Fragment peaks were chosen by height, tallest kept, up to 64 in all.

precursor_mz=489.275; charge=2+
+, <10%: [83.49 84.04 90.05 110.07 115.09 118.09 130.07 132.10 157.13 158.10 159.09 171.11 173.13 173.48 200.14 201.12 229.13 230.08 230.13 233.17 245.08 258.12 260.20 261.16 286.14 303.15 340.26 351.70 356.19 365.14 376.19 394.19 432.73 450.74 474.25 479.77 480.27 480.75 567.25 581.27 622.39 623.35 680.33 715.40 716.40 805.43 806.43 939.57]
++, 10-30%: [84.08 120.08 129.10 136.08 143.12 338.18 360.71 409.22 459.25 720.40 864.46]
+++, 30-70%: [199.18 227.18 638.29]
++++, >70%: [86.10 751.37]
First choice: ILLGGDYRA, probability 0.99
Mods: none
Theoretical neutral mass: 976.5342 Da
Matched intensity: 64%
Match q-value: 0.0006
From protein: Angiomotin (AMOT, Q4VCS5)
Organism: Homo sapiens
Annotation:
- 86.10: immonium L/I
- 90.05: y1+
- 136.08: immonium Y
- 143.12: internal-LG-CO
- 171.11: internal-LG
- 199.18: a2+
- 227.18: b2+
- 229.13: y2-NH3+
- 230.08: internal-GGD
- 340.26: b3+
- 376.19: y7++
- 409.22: y3+
- 432.73: y8++
- 480.27: parent-H2O++
- 581.27: y5+
- 638.29: y6+
- 751.37: y7+
- 864.46: y8+

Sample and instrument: The material is from Homo sapiens. Conditions of this sample: run type: fraction series; strain: SK-N-MC expressing HLA-A*02:01; material: cells; health: Ewing sarcoma; treatment: interferon gamma; dose: 100 IU/mL; time: 24 h; extract: HLA class I peptides (bb7.2 immunoprecipitation); fraction: 8. Enzyme field: none; sample not digested. Fragmentation: HCD; instrument: Orbitrap Fusion.